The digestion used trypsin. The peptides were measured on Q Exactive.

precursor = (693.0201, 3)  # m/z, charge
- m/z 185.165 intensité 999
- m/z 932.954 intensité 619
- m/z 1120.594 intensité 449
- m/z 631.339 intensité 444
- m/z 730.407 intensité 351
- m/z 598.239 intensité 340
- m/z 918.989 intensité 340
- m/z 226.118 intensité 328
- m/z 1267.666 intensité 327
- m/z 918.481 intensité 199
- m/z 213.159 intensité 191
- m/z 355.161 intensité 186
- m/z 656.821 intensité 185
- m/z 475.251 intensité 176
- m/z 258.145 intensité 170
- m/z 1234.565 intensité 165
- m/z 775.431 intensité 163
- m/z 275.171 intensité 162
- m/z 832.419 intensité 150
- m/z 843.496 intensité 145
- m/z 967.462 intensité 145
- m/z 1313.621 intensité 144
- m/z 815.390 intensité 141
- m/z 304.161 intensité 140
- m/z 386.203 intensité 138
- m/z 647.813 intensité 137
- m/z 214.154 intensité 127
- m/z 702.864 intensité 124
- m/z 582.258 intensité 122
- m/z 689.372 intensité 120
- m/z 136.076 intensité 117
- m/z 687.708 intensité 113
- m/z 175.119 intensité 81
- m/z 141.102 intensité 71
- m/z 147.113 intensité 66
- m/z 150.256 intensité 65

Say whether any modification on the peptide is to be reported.
Yes, the peptide is modified: formylation on K15.

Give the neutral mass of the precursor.
With 1.00728 as the proton mass, (m/z − 1.00728) × 3 = 2076.038 Da.

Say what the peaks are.
y_1 +K 147.113
y_2 +Q 275.171
y_4 +AE 475.251
y_5 +K[Formyl] 631.339
y_6 +V 730.407
y_7 +L 843.496
y_10 +GGY 1120.594
y_11 +F 1267.666
y_12(2+) +H 702.864
y_15(2+) +MGA 832.419
y_17(2+) +SN 932.954
b_2 +VL 213.159
b_12 1234.565
y_2-17 258.145
y_3-18 386.203
a_2 185.165
Imm-Y 136.076

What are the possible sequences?
VLSNMGAHFGGYLVK[Formyl]AEQK
Confidence in the match: 0.90

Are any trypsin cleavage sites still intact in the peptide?
It has none.

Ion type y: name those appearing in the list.
y1, y2, y4, y5, y6, y7, y10, y11, y12, y15 and y17.